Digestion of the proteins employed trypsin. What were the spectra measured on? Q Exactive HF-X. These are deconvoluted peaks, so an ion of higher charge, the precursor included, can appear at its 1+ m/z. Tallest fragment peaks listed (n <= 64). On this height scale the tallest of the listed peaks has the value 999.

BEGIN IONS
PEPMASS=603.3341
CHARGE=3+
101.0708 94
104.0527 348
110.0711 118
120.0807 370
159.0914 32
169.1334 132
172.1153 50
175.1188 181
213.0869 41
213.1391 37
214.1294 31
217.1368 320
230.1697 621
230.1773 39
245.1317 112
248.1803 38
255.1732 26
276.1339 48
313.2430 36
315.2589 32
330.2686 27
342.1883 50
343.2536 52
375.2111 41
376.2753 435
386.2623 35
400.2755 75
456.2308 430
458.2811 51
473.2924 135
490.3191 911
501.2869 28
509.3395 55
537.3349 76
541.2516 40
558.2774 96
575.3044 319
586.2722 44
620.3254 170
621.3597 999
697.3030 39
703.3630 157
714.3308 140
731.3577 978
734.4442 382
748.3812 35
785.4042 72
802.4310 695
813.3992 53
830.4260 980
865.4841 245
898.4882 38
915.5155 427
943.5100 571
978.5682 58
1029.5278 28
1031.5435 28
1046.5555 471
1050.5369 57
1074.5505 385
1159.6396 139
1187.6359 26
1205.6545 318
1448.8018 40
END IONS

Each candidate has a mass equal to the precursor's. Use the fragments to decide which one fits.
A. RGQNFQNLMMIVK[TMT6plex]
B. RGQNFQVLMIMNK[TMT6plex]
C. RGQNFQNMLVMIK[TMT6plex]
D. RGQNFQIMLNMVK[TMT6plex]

Answer: B
Tally of matched b and y ions: 5 for A, 14 for B, 5 for C and 5 for D.

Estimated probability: 0.99
Matched peaks: 101.07 is immonium Q, 104.05 is immonium M, 120.08 is immonium F, 214.13 is b(2), 217.14 is internal LM-28, 230.17 is whole tag, 245.13 is internal LM, 276.13 is internal FQ, 342.19 is b(3), 376.28 is y(1), 456.23 is b(4), 473.29 is y(2)-17, 490.32 is y(2), 586.27 is b(5)-17, 621.36 is y(3), 703.36 is a(6), 714.33 is b(6)-17, 731.36 is b(6), 734.44 is y(4), 802.43 is a(7), 813.40 is b(7)-17, 830.43 is b(7), 865.48 is y(5), 915.52 is a(8), 943.51 is b(8), 978.57 is y(6), 1046.56 is a(9), 1074.55 is b(9), 1159.64 is a(10), 1187.64 is b(10)